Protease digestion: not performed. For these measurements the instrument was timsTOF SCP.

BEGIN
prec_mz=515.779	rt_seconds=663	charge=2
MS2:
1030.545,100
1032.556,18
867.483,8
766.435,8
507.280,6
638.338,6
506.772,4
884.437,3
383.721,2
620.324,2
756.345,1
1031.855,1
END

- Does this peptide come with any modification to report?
  No, there is none to report.

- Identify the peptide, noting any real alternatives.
  YTKMMTKK, probability 99%

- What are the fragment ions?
  1030.545: precursor
867.483: y(7)
766.435: y(6)
638.338: y(5)
506.772: precursor-H2O²⁺
884.437: b(7)
383.721: y(6)²⁺
620.324: y(5)-H2O
756.345: b(6)

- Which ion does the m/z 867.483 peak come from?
  The peak at m/z 867.483 is the ion y(7), which here means the last 7 residues (TKMMTKK), charge 1+.

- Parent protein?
  Glucose-6-phosphate 1-dehydrogenase (G6PD, P11413), residues 401 to 408.